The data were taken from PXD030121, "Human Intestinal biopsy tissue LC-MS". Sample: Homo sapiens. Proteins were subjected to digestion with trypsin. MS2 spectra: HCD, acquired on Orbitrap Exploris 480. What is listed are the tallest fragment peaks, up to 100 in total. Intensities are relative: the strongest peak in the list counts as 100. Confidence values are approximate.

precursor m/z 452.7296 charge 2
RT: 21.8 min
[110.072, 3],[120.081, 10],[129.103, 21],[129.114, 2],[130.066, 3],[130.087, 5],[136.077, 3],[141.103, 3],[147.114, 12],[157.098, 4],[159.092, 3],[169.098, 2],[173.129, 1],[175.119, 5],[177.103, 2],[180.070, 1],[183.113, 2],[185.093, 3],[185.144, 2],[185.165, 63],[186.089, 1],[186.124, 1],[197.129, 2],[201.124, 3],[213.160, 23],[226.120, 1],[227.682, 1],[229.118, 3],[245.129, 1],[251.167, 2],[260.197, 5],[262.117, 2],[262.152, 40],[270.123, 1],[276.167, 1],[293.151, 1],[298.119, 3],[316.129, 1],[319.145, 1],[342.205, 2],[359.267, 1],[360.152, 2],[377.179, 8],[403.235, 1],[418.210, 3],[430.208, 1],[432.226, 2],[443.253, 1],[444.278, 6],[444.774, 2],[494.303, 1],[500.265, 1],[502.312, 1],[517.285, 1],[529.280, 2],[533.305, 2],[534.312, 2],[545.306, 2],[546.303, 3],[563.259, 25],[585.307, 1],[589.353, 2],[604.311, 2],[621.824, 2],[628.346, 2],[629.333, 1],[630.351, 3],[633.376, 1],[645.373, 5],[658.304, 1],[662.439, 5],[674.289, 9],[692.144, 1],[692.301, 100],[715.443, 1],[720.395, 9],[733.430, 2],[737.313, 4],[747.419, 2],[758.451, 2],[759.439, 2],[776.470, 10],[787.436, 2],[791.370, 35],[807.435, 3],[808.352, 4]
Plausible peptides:
#1 IVEWDSR (99%)
PTMs: none | Precursor error: -0.4 ppm | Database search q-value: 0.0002 | From protein: CD48 antigen (CD48, P09326) | Protein's organism: Homo sapiens | Observed mass: 903.445 Da | Residues the ladder does not order: none
Assignments: {"129.114": "imm. R", "159.092": "imm. W", "175.119": "y1", "185.165": "a2", "201.124": "int. VE-28", "213.160": "b2", "229.118": "int. VE", "245.129": "y2-17", "262.152": "y2", "298.119": "int. EW-18", "316.129": "int. EW", "342.205": "b3", "360.152": "y3-17", "377.179": "y3", "563.259": "y4", "674.289": "y5-18", "692.301": "y5", "791.370": "y6"}